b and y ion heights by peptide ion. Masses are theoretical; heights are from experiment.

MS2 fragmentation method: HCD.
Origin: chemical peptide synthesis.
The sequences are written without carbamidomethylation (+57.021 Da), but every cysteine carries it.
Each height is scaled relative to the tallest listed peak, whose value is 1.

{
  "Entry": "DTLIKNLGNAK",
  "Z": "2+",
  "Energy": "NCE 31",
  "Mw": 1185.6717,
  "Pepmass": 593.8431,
  "peaks": {"147.11": [0.18, "y1"],"217.08": [0.35, "b2"],"218.15": [0.15, "y2"],"330.17": [0.55, "b3"],"332.19": [0.08, "y3"],"372.72": [0.12, "y7++"],"389.21": [0.17, "y4"],"429.26": [0.22, "y8++"],"443.25": [0.14, "b4"],"485.27": [0.03, "b9++"],"485.81": [0.48, "y9++"],"502.30": [0.13, "y5"],"520.79": [0.07, "b10++"],"536.33": [0.42, "y10++"],"616.34": [0.57, "y6"],"685.39": [0.08, "b6"],"744.44": [1.00, "y7"],"798.47": [0.05, "b7"],"855.49": [0.04, "b8"],"857.52": [0.49, "y8"],"969.54": [0.05, "b9"],"970.60": [0.11, "y9"],"1040.57": [0.04, "b10"]}
}

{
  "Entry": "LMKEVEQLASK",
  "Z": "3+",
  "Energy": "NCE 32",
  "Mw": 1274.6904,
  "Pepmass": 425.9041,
  "peaks": {"147.11": [0.97, "y1"],"209.64": [0.04, "y4++"],"234.14": [1.00, "y2"],"245.13": [0.11, "b2"],"305.18": [0.99, "y3"],"365.69": [0.05, "b6++"],"373.23": [0.05, "b3"],"418.27": [0.60, "y4"],"486.27": [0.13, "b8++"],"502.27": [0.27, "b4"],"516.29": [0.35, "y9++"],"546.32": [0.26, "y5"],"581.81": [0.17, "y10++"],"601.34": [0.17, "b5"],"675.37": [0.31, "y6"],"730.38": [0.12, "b6"],"774.44": [0.33, "y7"],"858.44": [0.10, "b7"],"903.48": [0.62, "y8"],"1031.57": [0.05, "y9"]}
}

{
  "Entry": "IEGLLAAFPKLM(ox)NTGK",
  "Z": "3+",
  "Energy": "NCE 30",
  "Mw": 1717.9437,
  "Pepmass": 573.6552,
  "peaks": {"147.11": [0.04, "y1"],"204.13": [0.04, "y2"],"243.13": [0.38, "b2"],"300.16": [0.23, "b3"],"305.18": [0.02, "y3"],"413.24": [0.07, "b4"],"452.75": [0.16, "y8++"],"526.28": [0.08, "y9++"],"561.80": [0.09, "y10++"],"566.26": [0.01, "y5"],"597.32": [0.27, "y11++"],"653.86": [0.33, "y12++"],"679.34": [0.03, "y6"],"710.41": [0.06, "y13++"],"738.92": [1.00, "y14++"],"803.44": [0.49, "y15++"],"807.44": [0.03, "y7"],"904.49": [0.46, "y8"],"1051.56": [0.16, "y9"],"1122.60": [0.11, "y10"],"1193.63": [0.07, "y11"]}
}

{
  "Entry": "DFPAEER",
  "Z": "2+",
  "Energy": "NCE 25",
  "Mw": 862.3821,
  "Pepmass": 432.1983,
  "peaks": {"175.12": [0.01, "y1"],"263.10": [0.07, "b2"],"301.15": [1.00, "y5++"],"304.16": [0.03, "y2"],"433.20": [0.04, "y3"],"504.24": [0.10, "y4"],"601.29": [0.55, "y5"]}
}

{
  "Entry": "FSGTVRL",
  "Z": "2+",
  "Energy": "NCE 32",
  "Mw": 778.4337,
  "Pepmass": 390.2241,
  "peaks": {"132.10": [0.06, "y1"],"235.11": [0.07, "b2"],"288.20": [0.03, "y2"],"387.27": [0.05, "y3"],"488.32": [0.08, "y4"],"545.34": [0.64, "y5"],"632.37": [1.00, "y6"]}
}